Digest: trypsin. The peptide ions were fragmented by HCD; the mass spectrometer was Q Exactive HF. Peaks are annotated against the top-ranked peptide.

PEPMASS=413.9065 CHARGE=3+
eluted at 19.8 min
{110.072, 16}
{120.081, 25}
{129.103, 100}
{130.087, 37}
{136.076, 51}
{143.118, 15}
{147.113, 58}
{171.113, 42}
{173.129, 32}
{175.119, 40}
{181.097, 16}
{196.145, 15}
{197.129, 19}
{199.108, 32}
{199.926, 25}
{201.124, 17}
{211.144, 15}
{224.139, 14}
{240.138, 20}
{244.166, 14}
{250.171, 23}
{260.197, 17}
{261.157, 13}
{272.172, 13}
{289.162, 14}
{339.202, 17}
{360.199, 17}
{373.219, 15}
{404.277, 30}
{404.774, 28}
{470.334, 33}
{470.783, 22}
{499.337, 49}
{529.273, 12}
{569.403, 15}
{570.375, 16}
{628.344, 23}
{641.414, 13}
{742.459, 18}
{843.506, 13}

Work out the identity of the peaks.
y(1)	175.12
y(4)	499.34
y(4) 2+	250.17
y(5)	570.38
y(6)	641.41
y(7)	742.46
y(8)	843.51
y(9) 2+	470.78
b(2)	199.11
b(2)-H2O	181.10
a(2)	171.11
int. AAPV	339.20

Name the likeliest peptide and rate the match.
TPTPTTAAPVKR
Estimated probability: 99%

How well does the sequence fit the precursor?
Calc. m/z 413.9067, error -0.5 ppm.